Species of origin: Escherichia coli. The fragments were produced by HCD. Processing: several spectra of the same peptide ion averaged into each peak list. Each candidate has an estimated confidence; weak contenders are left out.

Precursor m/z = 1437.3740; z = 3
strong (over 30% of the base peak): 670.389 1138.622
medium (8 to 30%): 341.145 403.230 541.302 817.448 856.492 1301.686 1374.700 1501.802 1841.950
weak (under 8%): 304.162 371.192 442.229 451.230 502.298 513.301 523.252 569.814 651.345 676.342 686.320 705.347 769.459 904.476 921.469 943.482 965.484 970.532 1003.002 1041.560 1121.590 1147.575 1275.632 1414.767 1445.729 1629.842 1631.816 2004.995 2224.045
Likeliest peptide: AGIEAVYLSGWQVAADANLAASM[+15.9949]YPDQSLYPANSVPAVVER
Match confidence: firm, 99%
Elemental formula: C192H293N49O62S
Theoretical neutral mass: 4309.1001 Da
Share of listed intensity explained: 94%
Protein: Isocitrate lyase (aceA, P0A9G6)
Position in protein: 83-123
Species: Escherichia coli
Assigned peaks: y11 1138.622, y6 670.389, y17 1841.950, y12 1301.686, y3 403.230, int. PDQ 341.145, b6 541.302, b8 817.448, y8 856.492, y14 1501.802, b13 1374.700, y9 970.532, y2 304.162, y7 769.459, y13 1414.767, y18 2004.995, b5 442.229, b11 1147.575, b12 1275.632, b9 904.476, y17++ 921.469, y11-NH3 1121.590, y18++ 1003.002, y12++ 651.345, b14 1445.729, y15 1629.842, y10 1041.560, y11++ 569.814, a6 513.301, b4 371.192, b10-H2O 943.482, y4 502.298, b16 1631.816